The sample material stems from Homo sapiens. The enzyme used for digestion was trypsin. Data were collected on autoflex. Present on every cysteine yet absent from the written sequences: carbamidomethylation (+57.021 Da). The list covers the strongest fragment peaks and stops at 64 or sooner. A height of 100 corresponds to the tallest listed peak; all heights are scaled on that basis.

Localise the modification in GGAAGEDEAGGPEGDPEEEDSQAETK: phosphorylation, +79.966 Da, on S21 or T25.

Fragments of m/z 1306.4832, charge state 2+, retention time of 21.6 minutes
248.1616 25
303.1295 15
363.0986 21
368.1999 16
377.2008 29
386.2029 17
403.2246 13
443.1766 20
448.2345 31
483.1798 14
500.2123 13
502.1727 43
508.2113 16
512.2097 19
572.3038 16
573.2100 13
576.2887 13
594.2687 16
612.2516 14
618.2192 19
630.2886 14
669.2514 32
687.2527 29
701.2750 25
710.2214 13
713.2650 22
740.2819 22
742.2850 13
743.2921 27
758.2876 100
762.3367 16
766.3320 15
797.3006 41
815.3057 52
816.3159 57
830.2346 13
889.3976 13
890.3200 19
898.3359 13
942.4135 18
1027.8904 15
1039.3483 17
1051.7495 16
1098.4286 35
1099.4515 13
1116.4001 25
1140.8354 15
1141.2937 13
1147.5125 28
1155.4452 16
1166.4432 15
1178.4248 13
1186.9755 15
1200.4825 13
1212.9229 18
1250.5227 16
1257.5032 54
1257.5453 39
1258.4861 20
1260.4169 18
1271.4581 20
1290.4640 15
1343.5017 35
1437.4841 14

The site of modification is S21; the peptide is GGAAGEDEAGGPEGDPEEEDS[+79.9663]QAETK. The site that agrees with y2 at 248.1616, y3 at 377.2008 and y4 at 448.2345 is S21 and not T25.

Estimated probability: 0.98
Annotation:
248.1616	y2
377.2008	y3
448.2345	y4
576.2887	y5
669.2514	b8-H2O
687.2527	b8
740.2819	b9-H2O
743.2921	y6
758.2876	b9
797.3006	b10-H2O
815.3057	b10
890.3200	y16-H2O^2+
1027.8904	y19^2+
1098.4286	b13
1116.4001	y9
1155.4452	b14
1178.4248	y22^2+
1200.4825	y24-H3PO4^2+
1257.5032	prec-H3PO4^2+